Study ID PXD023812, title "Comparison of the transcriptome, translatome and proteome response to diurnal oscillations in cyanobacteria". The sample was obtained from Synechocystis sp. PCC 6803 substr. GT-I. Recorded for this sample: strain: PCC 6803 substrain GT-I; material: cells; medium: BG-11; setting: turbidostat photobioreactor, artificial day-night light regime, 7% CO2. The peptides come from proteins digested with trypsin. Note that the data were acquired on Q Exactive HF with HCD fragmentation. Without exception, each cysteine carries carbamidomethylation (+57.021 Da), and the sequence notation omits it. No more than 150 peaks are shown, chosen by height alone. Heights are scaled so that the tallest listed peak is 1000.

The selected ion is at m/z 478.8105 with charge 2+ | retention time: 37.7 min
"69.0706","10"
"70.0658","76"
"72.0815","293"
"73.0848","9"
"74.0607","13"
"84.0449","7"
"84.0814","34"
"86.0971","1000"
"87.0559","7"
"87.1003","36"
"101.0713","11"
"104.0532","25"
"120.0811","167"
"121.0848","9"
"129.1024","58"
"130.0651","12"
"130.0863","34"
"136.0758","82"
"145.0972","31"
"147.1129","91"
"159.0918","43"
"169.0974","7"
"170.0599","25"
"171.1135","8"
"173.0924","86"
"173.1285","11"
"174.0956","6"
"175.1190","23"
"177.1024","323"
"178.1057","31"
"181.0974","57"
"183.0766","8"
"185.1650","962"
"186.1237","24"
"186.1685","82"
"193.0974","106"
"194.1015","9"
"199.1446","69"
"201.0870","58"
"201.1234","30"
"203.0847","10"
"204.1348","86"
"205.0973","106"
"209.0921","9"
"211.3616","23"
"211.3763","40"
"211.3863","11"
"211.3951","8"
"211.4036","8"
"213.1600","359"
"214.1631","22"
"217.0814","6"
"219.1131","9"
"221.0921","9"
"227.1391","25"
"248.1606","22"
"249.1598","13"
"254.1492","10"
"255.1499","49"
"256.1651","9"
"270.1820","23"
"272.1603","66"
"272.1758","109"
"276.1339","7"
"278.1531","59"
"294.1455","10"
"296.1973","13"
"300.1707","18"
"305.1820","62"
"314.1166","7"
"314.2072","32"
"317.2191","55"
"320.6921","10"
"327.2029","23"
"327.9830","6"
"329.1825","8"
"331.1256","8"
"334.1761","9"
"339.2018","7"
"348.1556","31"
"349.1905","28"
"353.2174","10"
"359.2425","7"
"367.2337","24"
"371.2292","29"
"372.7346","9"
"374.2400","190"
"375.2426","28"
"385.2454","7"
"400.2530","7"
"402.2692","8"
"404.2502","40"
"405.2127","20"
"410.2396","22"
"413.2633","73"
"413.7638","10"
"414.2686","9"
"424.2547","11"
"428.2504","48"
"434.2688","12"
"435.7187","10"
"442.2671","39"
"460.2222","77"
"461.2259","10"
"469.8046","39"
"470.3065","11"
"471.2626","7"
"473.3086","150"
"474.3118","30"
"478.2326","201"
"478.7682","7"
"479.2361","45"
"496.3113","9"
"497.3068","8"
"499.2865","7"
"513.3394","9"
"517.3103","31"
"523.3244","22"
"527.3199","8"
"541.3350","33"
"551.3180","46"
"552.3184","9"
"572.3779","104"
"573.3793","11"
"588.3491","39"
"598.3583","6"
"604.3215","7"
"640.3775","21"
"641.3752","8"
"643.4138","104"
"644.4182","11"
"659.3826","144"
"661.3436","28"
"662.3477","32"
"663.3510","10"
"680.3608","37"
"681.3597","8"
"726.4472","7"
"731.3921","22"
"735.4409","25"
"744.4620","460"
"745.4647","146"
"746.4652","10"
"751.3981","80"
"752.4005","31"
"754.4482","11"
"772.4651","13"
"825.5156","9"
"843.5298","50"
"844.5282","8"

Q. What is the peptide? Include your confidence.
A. IVTAVVGLGK
P(correct): 0.99

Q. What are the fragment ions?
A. 72.0815 immonium V | 73.0848 immonium V iso1 | 74.0607 immonium T | 84.0814 immonium K-NH3 | 86.0971 immonium L/I | 87.1003 immonium L/I iso1 | 129.1024 y1-H2O | 130.0863 y1-NH3 | 145.0972 TA-CO internal | 147.1129 y1 | 171.1135 AV internal | 173.0924 TA internal | 173.1285 VT-CO internal | 174.0956 TA internal iso1 | 185.1650 a2 | 186.1237 y2-H2O | 186.1685 a2 iso1 | 199.1446 VV internal | 201.1234 VT internal | 204.1348 y2 | 213.1600 b2 | 214.1631 b2 iso1 | 254.1492 VTA-H2O internal | 256.1651 VVG internal | 270.1820 AVV internal | 272.1603 VTA internal | 296.1973 b3-H2O | 314.2072 b3 | 317.2191 y3 | 327.2029 AVVG internal | 367.2337 b4-H2O | 371.2292 VTAV internal | 372.7346 y8++ | 374.2400 y4 | 375.2426 y4 iso1 | 385.2454 b4 | 413.2633 y9-H2O++ | 413.7638 y9-H2O++ iso1 | 414.2686 y9-H2O++ iso2 | 469.8046 p-H2O++ | 470.3065 p-H2O++ iso1 | 473.3086 y5 | 474.3118 y5 iso1 | 572.3779 y6 | 573.3793 y6 iso1 | 643.4138 y7 | 644.4182 y7 iso1 | 726.4472 y8-H2O | 744.4620 y8 | 745.4647 y8 iso1 | 746.4652 y8 iso2 | 825.5156 y9-H2O | 843.5298 y9 | 844.5282 y9 iso1

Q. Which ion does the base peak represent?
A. Peak at m/z 86.0971, assigned immonium L/I: the immonium ion of leucine or isoleucine.

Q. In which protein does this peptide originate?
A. Slr6110 protein (slr6110, Q6YRP4), residues 350 to 359.